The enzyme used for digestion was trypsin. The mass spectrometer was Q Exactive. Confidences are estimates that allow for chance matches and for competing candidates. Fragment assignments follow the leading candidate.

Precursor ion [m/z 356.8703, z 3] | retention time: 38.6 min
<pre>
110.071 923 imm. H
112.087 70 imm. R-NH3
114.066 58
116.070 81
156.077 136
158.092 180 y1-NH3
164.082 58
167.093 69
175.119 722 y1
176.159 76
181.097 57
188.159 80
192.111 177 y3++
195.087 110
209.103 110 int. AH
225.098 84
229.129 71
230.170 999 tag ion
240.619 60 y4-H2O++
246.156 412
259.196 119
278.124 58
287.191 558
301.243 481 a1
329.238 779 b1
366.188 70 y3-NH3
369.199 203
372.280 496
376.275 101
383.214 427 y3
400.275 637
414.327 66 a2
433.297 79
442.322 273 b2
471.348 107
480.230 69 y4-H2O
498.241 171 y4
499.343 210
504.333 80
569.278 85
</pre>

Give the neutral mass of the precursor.
The neutral mass is 1067.589 Da, from (m/z − 1.00728) × 3.

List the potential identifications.
(tmt)-VLEDAHR
Estimated probability: 0.90
Other contenders: (tmt)-VLEDHAR (confidence 0.10)

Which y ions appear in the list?
y1, y3 and y4.

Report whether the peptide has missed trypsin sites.
Zero.